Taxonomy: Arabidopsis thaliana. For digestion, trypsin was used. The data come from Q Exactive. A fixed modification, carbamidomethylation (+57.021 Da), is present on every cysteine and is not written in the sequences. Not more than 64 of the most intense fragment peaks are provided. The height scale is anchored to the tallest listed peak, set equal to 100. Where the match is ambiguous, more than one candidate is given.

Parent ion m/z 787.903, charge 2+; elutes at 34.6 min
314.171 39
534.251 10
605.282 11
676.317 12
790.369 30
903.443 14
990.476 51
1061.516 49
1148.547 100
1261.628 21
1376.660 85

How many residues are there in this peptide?
The peptide has 15 residues.

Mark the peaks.
y4 (534.251); y5 +A (605.282); y6 +A (676.317); y7 +N (790.369); y8 +L (903.443); y9 +S (990.476); y10 +A (1061.516); y11 +S (1148.547); y12 +L (1261.628); y13 +D (1376.660); b3 +VVD (314.171)

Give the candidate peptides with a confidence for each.
* VVDLSASLNAAEEEK [confident, 99%]